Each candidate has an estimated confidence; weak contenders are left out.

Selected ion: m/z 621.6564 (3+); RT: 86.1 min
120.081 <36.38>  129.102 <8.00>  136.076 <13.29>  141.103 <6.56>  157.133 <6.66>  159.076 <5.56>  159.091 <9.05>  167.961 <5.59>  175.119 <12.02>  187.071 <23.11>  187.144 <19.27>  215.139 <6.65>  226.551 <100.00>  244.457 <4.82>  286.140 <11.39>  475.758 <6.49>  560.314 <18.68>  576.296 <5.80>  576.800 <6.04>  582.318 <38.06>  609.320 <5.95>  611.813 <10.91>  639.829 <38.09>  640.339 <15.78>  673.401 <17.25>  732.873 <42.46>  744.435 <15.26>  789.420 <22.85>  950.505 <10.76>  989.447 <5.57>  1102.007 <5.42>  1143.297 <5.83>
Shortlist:
#1 EGVLWDGRPAEFFALR, probability 90%
PTMs: none | Molecular formula: C87H127N23O23 | Intensity explained: 47% | Bonds covered: 7 of 15 | Measured neutral mass: 1861.947 Da | Order not shown by the fragments: E1-G2, G7-R8, P9-L15
Fragment ions:
* 120.081 = imm. F
* 159.076 = a2
* 159.091 = imm. W
* 175.119 = y1
* 187.071 = b2
* 286.140 = b3
* 475.758 = y8^2+
* 582.318 = y10^2+
* 639.829 = y11^2+
* 732.873 = y12^2+
* 789.420 = y13^2+
* 950.505 = y8

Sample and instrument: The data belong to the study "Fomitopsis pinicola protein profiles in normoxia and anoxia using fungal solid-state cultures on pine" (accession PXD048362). The biological material was derived from Fomitopsis pinicola. Cleavage enzyme: trypsin. Instrument for these spectra: Orbitrap Exploris 480.